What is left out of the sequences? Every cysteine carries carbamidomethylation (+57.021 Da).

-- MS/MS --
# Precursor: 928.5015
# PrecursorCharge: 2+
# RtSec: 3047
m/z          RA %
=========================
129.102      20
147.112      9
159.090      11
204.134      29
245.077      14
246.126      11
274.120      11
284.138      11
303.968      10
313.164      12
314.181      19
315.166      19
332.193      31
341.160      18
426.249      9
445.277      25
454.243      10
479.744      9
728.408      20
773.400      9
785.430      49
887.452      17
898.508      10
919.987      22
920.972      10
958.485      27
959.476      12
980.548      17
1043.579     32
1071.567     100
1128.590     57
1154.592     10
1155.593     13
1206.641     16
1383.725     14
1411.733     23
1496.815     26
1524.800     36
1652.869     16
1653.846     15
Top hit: RQFAAQANAIGPWIQGK
Reliability: secure, 99%
Mods: none
Calculated mass: 1854.9853 Da
Cleavages seen: 9 of 16
Species: Mus musculus
Assigned peaks:
147.112,y1
204.134,y2
332.193,y3
445.277,y4
728.408,y6
785.430,y7
898.508,y8
773.400,b7
887.452,b8
958.485,b9
479.744,b9^2+
1071.567,b10
1128.590,b11
1411.733,b13
1524.800,b14
1652.869,b15
129.102,y1-H2O
314.181,y3-H2O
315.166,y3-NH3
1043.579,a10
1383.725,a13
1496.815,a14
919.987,precursor-NH3^2+
284.138,internal PW
341.160,internal GPW
454.243,internal IGPW
159.090,immonium W

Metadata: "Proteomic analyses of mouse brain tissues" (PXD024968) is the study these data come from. Sample source (organism): Mus musculus. The study examines brain proteome changes in a creatine transporter (Slc6a8) knockout mouse model of creatine transporter deficiency and the effect of intranasal dodecyl creatine ester treatment. Label-free proteomics was done on cortex, hippocampus, cerebellum, brain stem and muscle from wild-type, vehicle-treated knockout and treated knockout mice (8 per group). This run set holds vehicle-treated knockout and wild-type mice. Proteolytic enzyme: trypsin. Instrument used: Q Exactive HF. Fragmentation used: HCD.